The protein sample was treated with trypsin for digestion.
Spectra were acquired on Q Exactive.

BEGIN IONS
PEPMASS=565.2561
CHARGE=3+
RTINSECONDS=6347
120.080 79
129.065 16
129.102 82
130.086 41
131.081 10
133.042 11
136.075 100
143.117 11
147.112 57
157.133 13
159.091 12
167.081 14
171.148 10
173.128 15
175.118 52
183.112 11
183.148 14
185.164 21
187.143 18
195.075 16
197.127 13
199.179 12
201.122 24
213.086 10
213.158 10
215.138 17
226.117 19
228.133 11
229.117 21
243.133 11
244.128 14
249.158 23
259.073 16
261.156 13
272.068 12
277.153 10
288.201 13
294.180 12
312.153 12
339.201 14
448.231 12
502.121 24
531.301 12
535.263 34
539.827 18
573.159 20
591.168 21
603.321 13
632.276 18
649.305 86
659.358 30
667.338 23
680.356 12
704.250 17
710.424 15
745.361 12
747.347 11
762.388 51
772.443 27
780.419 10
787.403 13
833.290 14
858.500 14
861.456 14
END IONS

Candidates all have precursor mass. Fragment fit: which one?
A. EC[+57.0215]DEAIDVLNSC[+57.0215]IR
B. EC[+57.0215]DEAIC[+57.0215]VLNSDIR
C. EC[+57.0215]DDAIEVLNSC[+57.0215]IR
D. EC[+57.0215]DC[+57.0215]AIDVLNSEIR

Best fit: C
How many b and y ions match? 8 for A, 2 for B, 10 for C and 2 for D.

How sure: secure, 99%
Matched peaks: 175.118 = y1, 288.201 = y2, 448.231 = y3, 535.263 = y4, 649.305 = y5, 762.388 = y6, 861.456 = y7, 591.168 = b5, 704.250 = b6, 833.290 = b7, 632.276 = y5-17, 745.361 = y6-17, 272.068 = b2-18, 502.121 = b4-18, 573.159 = b5-18, 133.042 = immonium C(cam)